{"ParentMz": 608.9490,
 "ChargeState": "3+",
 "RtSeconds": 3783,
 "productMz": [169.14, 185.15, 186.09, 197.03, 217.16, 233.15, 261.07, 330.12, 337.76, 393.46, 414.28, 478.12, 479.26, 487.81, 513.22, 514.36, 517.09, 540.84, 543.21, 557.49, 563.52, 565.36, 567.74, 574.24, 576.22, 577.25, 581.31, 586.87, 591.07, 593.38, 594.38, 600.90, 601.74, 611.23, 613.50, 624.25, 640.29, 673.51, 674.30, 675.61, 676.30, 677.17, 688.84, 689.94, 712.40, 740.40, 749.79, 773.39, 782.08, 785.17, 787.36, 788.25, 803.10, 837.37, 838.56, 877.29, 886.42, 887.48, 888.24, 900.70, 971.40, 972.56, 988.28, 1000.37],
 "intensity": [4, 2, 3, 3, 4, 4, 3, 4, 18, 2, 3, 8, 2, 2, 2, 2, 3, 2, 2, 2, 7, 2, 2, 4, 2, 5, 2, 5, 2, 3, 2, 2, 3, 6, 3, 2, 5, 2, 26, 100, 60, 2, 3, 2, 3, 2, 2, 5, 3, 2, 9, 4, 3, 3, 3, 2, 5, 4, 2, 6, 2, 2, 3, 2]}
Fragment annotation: 478.12 y4, 577.25 y5 +V, 674.30 y6 +P, 337.76 y6++, 837.37 y7 +Y, 593.38 y10++ +YGQ, 640.29 b5, 988.28 b8 +YGQ, 576.22 b9++ +Y, 479.26 y4 M+1
Possible identities:
1) YLM[+15.9949]DTYGQYPVGM[+15.9949]VR (prob. 90%)
PTMs: oxidation on M3 and oxidation on M13
Formula: C81H121N19O25S2
Calculated mass: 1823.8222 Da
Bonds covered: 5 of 14
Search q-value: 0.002
Species: Filifactor alocis

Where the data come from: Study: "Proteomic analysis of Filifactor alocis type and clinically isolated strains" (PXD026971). Organism(s): Filifactor alocis. The study compares the whole proteomes of a Filifactor alocis reference strain and nine clinical oral isolates by label-free quantification, in triplicate cultures per strain. Strains carrying the RTX toxin gene ftxA are compared with strains lacking it. Sample conditions: material: cells; medium: fastidious anaerobe agar; time: 3 days; extract: tryptic digest (PreOmics iST). Digestion enzyme: trypsin. Spectra from Orbitrap Fusion, fragmentation method HCD. MS2 resolution: low (0.5 m/z tolerance).